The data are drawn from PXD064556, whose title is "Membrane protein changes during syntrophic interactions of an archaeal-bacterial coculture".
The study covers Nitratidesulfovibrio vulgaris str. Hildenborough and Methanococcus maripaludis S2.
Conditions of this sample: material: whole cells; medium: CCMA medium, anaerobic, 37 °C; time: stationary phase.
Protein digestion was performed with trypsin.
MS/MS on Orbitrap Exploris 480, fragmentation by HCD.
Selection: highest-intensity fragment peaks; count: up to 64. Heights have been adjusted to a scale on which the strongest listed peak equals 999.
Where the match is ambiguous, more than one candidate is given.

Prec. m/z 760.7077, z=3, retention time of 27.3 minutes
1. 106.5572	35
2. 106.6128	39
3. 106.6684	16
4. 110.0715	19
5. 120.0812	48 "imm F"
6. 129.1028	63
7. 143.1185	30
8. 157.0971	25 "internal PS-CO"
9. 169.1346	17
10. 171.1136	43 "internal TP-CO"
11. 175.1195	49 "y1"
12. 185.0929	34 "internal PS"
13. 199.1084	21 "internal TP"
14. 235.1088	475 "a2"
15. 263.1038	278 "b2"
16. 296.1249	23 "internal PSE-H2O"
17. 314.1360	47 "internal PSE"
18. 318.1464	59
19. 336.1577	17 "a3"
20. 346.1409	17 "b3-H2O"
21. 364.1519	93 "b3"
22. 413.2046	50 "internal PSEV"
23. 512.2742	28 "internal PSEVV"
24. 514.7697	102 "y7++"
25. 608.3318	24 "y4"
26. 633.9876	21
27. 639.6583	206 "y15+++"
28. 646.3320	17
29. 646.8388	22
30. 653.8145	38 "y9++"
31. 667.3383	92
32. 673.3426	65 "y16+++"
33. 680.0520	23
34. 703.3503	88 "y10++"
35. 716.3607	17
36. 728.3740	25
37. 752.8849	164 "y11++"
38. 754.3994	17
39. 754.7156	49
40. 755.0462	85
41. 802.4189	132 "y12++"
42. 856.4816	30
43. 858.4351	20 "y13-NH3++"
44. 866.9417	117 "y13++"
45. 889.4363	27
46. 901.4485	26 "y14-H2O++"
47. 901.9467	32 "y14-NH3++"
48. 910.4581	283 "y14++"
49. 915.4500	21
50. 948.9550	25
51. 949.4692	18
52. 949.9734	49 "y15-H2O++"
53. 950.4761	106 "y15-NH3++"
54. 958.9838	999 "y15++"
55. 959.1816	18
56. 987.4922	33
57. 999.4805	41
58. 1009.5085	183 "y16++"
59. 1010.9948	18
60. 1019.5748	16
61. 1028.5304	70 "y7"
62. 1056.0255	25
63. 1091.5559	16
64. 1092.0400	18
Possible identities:
1. DFTPSEVVVYDKYENRYR | 0.99
Monoisotopic mass: 2279.0859 Da; Explained intensity: 81%; Protein: Conserved hypothetical archaeal protein (MMP0344, Q6M0C7); Taxon: Methanococcus maripaludis; Observed mass: 2279.101 Da